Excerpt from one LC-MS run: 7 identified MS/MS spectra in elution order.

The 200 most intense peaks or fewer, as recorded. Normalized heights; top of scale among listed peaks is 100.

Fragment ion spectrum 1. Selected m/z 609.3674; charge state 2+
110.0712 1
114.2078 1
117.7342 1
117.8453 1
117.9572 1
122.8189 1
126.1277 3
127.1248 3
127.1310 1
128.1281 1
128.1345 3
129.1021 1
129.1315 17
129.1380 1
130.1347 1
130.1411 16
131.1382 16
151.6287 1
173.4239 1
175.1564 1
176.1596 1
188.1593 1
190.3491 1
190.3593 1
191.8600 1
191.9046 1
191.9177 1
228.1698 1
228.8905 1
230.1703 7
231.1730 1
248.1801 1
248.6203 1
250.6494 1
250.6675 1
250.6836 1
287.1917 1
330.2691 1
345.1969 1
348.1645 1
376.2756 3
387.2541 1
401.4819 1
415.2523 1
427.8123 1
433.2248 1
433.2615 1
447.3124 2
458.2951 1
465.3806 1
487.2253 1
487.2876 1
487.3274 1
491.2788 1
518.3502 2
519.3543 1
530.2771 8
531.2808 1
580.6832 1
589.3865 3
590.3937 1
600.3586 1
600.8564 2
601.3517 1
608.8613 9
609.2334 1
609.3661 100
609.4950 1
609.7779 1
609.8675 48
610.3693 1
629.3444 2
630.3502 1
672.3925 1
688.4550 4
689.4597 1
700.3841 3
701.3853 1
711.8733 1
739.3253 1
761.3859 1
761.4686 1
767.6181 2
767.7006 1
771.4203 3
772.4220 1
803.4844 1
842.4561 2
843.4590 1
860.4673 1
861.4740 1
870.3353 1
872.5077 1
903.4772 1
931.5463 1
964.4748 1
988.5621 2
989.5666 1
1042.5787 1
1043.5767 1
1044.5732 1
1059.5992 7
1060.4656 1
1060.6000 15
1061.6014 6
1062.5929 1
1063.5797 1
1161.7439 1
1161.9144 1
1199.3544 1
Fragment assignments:
376.2756,y1 +K[TMT6plex]
447.3124,y2 +A
518.3502,y3 +A
589.3865,y4 +A
688.4550,y5 +V
803.4844,y6 +D
931.5463,y7 +Q
287.1917,b1 +[TMT6plex]-G
415.2523,b2 +Q
530.2771,b3 +D
629.3444,b4 +V
700.3841,b5 +A
771.4203,b6 +A
842.4561,b7 +A
387.2541,a2
601.3517,a4
672.3925,a5
600.3586,p-18(2+)
600.8564,p-17(2+)
609.3661,p(2+)
230.1703,cleaved tag
126.1277,tag reporter
127.1248,tag reporter
127.1310,tag reporter
128.1281,tag reporter
128.1345,tag reporter
129.1315,tag reporter
129.1380,tag reporter
130.1347,tag reporter
130.1411,tag reporter
131.1382,tag reporter
231.1730,cleaved tag 13C
519.3543,y3 13C
531.2808,b3 13C
590.3937,y4 13C
609.8675,p(2+) 13C
610.3693,p(2+) 13C2
630.3502,b4 13C
689.4597,y5 13C
701.3853,b5 13C
772.4220,b6 13C
843.4590,b7 13C
Best candidate: [TMT6plex]-GQDVAAAK[TMT6plex] (0.99)

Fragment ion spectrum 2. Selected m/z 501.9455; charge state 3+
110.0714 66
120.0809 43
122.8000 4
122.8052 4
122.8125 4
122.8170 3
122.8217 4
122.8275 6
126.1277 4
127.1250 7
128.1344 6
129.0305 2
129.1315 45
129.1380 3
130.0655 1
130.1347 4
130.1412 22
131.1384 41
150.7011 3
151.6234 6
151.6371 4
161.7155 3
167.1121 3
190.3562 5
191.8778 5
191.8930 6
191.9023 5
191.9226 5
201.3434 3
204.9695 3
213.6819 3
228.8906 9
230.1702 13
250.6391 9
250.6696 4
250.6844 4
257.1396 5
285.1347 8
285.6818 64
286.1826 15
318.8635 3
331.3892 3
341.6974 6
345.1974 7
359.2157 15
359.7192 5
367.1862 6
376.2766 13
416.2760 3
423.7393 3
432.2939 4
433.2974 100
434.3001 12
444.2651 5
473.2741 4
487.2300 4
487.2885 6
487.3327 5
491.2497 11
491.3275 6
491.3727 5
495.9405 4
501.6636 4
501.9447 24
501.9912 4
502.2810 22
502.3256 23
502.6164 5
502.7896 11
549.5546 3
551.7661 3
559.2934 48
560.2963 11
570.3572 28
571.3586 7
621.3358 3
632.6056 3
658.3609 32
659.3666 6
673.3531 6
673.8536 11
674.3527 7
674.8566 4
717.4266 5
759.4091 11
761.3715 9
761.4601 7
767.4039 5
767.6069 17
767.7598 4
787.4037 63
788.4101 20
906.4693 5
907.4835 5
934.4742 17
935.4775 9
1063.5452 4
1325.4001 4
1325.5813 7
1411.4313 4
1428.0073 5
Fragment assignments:
376.2766,y1 +K[TMT6plex]
433.2974,y2 +G
570.3572,y3 +H
285.6818,y3(2+)
717.4266,y4 +F
359.2157,y4(2+)
423.7393,y5(2+) +E
473.2741,y6(2+) +V
345.1974,b1 +[TMT6plex]-D
444.2651,b2 +V
559.2934,b3 +D
658.3609,b4 +V
787.4037,b5 +E
934.4742,b6 +F
759.4091,a5
495.9405,p-18(3+)
501.9447,p(3+)
257.1396,int(FH-28)
285.1347,int(FH)
110.0714,immonium H
120.0809,immonium F
230.1702,cleaved tag
126.1277,tag reporter
127.1250,tag reporter
128.1344,tag reporter
129.1315,tag reporter
129.1380,tag reporter
130.1347,tag reporter
130.1412,tag reporter
131.1384,tag reporter
286.1826,y3(2+) 13C
359.7192,y4(2+) 13C
434.3001,y2 13C
502.2810,p(3+) 13C
502.6164,p(3+) 13C2
560.2963,b3 13C
571.3586,y3 13C
659.3666,b4 13C
788.4101,b5 13C
935.4775,b6 13C
Best candidate: [TMT6plex]-DVDVEFHGK[TMT6plex] (0.99)

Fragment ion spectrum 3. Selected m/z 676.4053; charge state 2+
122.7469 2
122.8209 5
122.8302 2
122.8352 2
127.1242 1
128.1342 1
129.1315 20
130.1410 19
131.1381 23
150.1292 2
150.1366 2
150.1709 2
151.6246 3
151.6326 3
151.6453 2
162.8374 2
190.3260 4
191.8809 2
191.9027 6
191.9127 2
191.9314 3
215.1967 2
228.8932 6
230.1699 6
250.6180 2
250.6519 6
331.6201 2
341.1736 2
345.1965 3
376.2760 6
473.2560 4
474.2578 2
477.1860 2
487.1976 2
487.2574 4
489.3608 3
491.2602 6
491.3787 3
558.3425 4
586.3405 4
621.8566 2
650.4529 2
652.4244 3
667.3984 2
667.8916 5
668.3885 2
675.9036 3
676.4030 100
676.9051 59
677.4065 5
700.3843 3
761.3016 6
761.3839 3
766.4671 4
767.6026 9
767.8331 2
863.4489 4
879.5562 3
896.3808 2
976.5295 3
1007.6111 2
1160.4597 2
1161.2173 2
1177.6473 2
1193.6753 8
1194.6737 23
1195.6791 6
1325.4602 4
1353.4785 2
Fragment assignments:
376.2760,y1 +K[TMT6plex]
489.3608,y2 +L
652.4244,y3 +Y
766.4671,y4 +N
879.5562,y5 +L
1007.6111,y6 +Q
345.1965,b1 +[TMT6plex]-D
473.2560,b2 +Q
586.3405,b3 +L
700.3843,b4 +N
863.4489,b5 +Y
976.5295,b6 +L
558.3425,a3
667.3984,p-18(2+)
667.8916,p-17(2+)
676.4030,p(2+)
230.1699,cleaved tag
127.1242,tag reporter
128.1342,tag reporter
129.1315,tag reporter
130.1410,tag reporter
131.1381,tag reporter
474.2578,b2 13C
668.3885,p-17(2+) 13C
676.9051,p(2+) 13C
677.4065,p(2+) 13C2
Best candidate: [TMT6plex]-DQLNYLK[TMT6plex] (0.99)

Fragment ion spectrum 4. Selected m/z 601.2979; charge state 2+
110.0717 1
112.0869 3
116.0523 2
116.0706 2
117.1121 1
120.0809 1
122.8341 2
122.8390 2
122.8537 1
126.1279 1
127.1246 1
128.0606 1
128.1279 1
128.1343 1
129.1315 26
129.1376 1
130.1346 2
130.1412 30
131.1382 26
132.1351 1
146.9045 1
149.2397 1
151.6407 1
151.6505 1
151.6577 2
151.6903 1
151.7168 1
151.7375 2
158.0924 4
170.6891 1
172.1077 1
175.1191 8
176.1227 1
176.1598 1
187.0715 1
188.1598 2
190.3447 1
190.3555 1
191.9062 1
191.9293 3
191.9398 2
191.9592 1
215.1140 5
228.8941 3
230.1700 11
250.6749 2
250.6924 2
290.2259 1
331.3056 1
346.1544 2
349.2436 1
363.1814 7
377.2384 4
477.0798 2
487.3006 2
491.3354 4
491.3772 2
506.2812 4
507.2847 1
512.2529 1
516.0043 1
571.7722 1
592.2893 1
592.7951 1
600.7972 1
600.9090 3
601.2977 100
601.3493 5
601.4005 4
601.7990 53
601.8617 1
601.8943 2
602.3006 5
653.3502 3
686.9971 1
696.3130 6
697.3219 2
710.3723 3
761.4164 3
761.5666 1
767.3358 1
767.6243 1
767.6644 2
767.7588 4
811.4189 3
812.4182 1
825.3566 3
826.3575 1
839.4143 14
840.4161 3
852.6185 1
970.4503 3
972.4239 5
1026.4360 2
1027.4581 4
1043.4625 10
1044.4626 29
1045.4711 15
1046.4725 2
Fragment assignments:
175.1191,y1 +R
363.1814,y3 +MG
696.3130,y6 +FGE
825.3566,y7 +E
377.2384,b1 +[TMT6plex]-F
506.2812,b2 +E
653.3502,b3 +F
710.3723,b4 +G
839.4143,b5 +E
970.4503,b6 +M
158.0924,y1-17
215.1140,y2-17
346.1544,y3-17
349.2436,a1
811.4189,a5
592.2893,p-18(2+)
601.2977,p(2+)
112.0869,immonium R-17
120.0809,immonium F
230.1700,cleaved tag
126.1279,tag reporter
127.1246,tag reporter
128.1279,tag reporter
128.1343,tag reporter
129.1315,tag reporter
129.1376,tag reporter
130.1346,tag reporter
130.1412,tag reporter
131.1382,tag reporter
176.1227,y1 13C
507.2847,b2 13C
592.7951,p-18(2+) 13C
601.7990,p(2+) 13C
602.3006,p(2+) 13C2
697.3219,y6 13C
812.4182,a5 13C
826.3575,y7 13C
840.4161,b5 13C
Best candidate: [TMT6plex]-FEFGEMGR (0.99)

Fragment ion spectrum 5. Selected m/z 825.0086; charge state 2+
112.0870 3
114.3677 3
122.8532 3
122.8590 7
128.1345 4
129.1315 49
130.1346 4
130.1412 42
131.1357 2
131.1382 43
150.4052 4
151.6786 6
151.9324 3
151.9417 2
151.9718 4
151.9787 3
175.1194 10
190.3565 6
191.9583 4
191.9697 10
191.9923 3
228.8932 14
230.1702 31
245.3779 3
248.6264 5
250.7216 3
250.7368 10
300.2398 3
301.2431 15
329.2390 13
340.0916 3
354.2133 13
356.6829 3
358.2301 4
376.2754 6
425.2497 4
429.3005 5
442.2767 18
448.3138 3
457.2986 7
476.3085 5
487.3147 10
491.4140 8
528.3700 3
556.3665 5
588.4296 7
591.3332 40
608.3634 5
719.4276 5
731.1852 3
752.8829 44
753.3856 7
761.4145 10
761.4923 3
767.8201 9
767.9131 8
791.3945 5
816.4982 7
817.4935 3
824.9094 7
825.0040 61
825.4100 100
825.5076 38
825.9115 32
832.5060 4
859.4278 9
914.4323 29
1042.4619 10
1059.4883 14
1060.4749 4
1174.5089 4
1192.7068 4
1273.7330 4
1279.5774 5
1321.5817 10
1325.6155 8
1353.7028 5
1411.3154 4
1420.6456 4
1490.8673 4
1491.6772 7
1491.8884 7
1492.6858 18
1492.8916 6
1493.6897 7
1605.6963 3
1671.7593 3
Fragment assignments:
376.2754,y1 +K[TMT6plex]
588.4296,y3 +IV
1192.7068,y8
358.2301,b2 +[TMT6plex]-AG
457.2986,b3 +V
556.3665,b4 +V
719.4276,b5 +Y
832.5060,b6 +I
1273.7330,b10
429.3005,a3
528.3700,a4
816.4982,p-17(2+)
825.0040,p(2+)
230.1702,cleaved tag
128.1345,tag reporter
129.1315,tag reporter
130.1346,tag reporter
130.1412,tag reporter
131.1357,tag reporter
131.1382,tag reporter
825.5076,p(2+) 13C
Best candidate: [TMT6plex]-AGVVYINDIVK[TMT6plex] (0.90)

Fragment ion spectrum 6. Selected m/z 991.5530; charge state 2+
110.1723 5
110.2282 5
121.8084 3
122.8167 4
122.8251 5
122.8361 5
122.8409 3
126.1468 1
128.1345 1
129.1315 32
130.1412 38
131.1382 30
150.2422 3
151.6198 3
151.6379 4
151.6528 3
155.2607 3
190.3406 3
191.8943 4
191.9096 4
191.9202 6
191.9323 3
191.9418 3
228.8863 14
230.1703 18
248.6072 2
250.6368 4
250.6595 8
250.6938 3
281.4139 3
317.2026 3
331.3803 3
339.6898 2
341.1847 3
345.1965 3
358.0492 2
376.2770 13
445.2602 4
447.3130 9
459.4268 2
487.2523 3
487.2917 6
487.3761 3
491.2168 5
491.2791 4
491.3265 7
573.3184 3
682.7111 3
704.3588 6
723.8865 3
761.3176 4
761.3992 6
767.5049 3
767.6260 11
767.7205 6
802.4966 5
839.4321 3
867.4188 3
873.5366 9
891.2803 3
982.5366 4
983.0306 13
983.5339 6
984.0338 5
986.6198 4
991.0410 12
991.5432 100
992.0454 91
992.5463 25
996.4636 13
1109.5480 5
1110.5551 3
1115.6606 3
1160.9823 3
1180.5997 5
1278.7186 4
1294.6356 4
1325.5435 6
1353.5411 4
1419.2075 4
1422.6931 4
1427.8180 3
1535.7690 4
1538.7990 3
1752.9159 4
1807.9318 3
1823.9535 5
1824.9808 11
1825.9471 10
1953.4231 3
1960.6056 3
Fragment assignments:
376.2770,y1 +K[TMT6plex]
447.3130,y2 +A
802.4966,y5 +NQL
873.5366,y6 +A
986.6198,y7 +I
1115.6606,y8 +E
1278.7186,y9 +Y
317.2026,b1 +[TMT6plex]-S
445.2602,b2 +Q
573.3184,b3 +Q
704.3588,b4 +M
867.4188,b5 +Y
996.4636,b6 +E
1109.5480,b7 +I
1294.6356,b9 +AN
1422.6931,b10 +Q
1535.7690,b11 +L
839.4321,a5
982.5366,p-18(2+)
983.0306,p-17(2+)
991.5432,p(2+)
230.1703,cleaved tag
128.1345,tag reporter
129.1315,tag reporter
130.1412,tag reporter
131.1382,tag reporter
983.5339,p-17(2+) 13C
984.0338,p-17(2+) 13C2
992.0454,p(2+) 13C
992.5463,p(2+) 13C2
1110.5551,b7 13C
Best candidate: [TMT6plex]-SQQMYEIANQLAK[TMT6plex] (0.90)

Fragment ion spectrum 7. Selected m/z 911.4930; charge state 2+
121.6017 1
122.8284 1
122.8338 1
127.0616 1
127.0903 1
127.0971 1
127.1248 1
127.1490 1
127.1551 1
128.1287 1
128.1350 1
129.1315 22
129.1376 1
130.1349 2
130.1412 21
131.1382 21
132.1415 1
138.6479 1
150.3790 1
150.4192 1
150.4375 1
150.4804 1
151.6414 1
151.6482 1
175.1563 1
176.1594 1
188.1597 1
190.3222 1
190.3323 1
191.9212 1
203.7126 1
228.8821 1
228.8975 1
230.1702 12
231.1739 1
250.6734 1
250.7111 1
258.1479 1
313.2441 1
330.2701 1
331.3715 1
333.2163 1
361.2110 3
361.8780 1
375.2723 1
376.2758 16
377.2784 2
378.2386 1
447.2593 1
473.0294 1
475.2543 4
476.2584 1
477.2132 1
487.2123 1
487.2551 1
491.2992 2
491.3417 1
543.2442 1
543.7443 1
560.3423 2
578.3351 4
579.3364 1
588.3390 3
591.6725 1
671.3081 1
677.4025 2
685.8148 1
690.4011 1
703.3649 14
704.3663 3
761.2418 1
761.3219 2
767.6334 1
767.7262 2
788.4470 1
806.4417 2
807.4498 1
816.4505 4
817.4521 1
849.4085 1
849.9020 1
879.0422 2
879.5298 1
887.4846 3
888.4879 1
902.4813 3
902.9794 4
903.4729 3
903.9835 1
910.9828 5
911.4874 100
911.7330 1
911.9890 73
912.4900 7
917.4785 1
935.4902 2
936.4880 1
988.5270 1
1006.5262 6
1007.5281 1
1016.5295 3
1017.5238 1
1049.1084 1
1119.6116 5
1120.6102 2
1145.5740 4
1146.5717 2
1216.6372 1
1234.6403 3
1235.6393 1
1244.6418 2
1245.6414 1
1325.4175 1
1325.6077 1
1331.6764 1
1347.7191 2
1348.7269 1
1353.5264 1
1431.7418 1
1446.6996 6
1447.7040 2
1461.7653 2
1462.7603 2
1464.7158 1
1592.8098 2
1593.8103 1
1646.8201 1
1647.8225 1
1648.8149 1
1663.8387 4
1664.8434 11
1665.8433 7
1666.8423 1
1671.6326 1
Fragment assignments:
376.2758,y1 +K[TMT6plex]
491.2992,y2 +D
578.3351,y3 +S
677.4025,y4 +V
806.4417,y5 +E
935.4902,y6 +E
1006.5262,y7 +A
1119.6116,y8 +I
1234.6403,y9 +D
1347.7191,y10 +L
1461.7653,y11 +N
361.2110,b1 +[TMT6plex]-M
475.2543,b2 +N
588.3390,b3 +L
703.3649,b4 +D
816.4505,b5 +I
887.4846,b6 +A
1016.5295,b7 +E
1145.5740,b8 +E
1244.6418,b9 +V
1331.6764,b10 +S
1446.6996,b11 +D
917.4785,y6-18
1216.6372,y9-18
333.2163,a1
447.2593,a2
560.3423,a3
902.4813,p-18(2+)
902.9794,p-17(2+)
911.4874,p(2+)
230.1702,cleaved tag
127.1248,tag reporter
128.1287,tag reporter
128.1350,tag reporter
129.1315,tag reporter
129.1376,tag reporter
130.1349,tag reporter
130.1412,tag reporter
131.1382,tag reporter
132.1415,tag reporter 13C
231.1739,cleaved tag 13C
377.2784,y1 13C
476.2584,b2 13C
579.3364,y3 13C
704.3663,b4 13C
807.4498,y5 13C
817.4521,b5 13C
888.4879,b6 13C
903.4729,p-17(2+) 13C
911.9890,p(2+) 13C
912.4900,p(2+) 13C2
936.4880,y6 13C
1007.5281,y7 13C
1017.5238,b7 13C
1120.6102,y8 13C
1146.5717,b8 13C
1235.6393,y9 13C
1245.6414,b9 13C
1348.7269,y10 13C
1447.7040,b11 13C
1462.7603,y11 13C
Best candidate: [TMT6plex]-MNLDIAEEVSDK[TMT6plex] (0.99)

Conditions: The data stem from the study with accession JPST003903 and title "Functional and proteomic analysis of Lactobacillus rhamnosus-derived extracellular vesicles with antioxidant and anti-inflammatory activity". The sample comes from Lacticaseibacillus rhamnosus. The study compares the proteomes of naturally secreted extracellular vesicles (EVs) and artificially generated cell-derived vesicles (CDVs) from a water kefir isolate of Lactobacillus rhamnosus. The vesicle types were also compared in antioxidant and anti-inflammatory cell assays. Six samples were TMT 6-plex labelled and pooled into one LC-MS/MS run. Vesicles lysed in 8 M urea, reduced with DTT, alkylated with iodoacetamide, trypsin digested, C18 desalted, TMT 6-plex labelled and pooled; nano-LC on PepMap C18 50 cm, 180 min gradient, Orbitrap Exploris 480. Recorded for this sample: strain: BS-Pro-8 (KCTC 15876BP); material: bacterial vesicles (extracellular vesicles and cell-derived vesicles, pooled); method: TMT 6-plex, nano-LC C18, Orbitrap Exploris 480; tmt channels: extracellular vesicles and cell-derived vesicles. Peptides were generated by digestion with trypsin. These are HCD spectra.